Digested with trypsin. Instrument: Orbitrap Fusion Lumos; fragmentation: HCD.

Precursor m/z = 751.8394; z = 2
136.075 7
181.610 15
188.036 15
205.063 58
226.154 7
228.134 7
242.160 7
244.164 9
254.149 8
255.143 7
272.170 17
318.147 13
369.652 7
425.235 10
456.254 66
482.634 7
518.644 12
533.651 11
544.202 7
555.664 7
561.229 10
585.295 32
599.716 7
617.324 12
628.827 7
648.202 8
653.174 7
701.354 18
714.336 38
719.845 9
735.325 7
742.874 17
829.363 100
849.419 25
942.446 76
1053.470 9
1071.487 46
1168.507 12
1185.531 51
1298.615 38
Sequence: GM[+15.9949]LNELDEEPSPR
P(correct): 99%
Monoisotopic mass: 1501.6719 Da; Precursor mass error: -5.1 ppm; Explained intensity: 72%; Cleavages seen: 9 of 12; Measured neutral mass: 1501.664 Da
Annotated peaks: y7 = 829.363 | y8 = 942.446 | y4 = 456.254 | b2 = 205.063 | y10 = 1185.531 | y9 = 1071.487 | y6 = 714.336 | y11 = 1298.615 | y5 = 585.295 | y2 = 272.170 | b3 = 318.147 | y10-NH3 = 1168.507 | b5 = 561.229 | y9-H2O = 1053.470 | b3-CH4SO = 254.149 | y2-NH3 = 255.143 | b5-NH3 = 544.202 | internal-LN = 228.134